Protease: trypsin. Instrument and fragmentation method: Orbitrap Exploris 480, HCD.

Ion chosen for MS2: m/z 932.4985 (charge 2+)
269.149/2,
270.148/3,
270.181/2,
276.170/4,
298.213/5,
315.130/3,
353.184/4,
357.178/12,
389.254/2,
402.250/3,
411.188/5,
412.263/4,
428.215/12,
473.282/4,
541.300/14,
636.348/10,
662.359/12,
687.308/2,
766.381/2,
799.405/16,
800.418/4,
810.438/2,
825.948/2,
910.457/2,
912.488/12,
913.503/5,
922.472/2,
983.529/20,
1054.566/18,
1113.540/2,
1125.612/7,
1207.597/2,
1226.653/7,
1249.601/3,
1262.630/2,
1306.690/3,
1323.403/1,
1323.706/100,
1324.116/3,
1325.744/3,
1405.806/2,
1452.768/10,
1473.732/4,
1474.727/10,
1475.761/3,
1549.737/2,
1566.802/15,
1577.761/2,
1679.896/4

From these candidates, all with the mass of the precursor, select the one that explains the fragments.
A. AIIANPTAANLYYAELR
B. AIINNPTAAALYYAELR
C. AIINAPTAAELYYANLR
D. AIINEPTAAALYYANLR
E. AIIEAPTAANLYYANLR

Answer: D, AIINEPTAAALYYANLR.

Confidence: 0.99
Annotation: 402.250 (y3), 473.282 (y4), 636.348 (y5), 799.405 (y6), 912.488 (y7), 983.529 (y8), 1054.566 (y9), 1125.612 (y10), 1226.653 (y11), 1323.706 (y12), 662.359 (y12^2+), 1452.768 (y13), 1566.802 (y14), 1679.896 (y15), 298.213 (b3), 412.263 (b4), 541.300 (b5), 810.438 (b8), 1306.690 (y12-17), 1549.737 (y14-17), 270.148 (internal PTA), 357.178 (internal INE)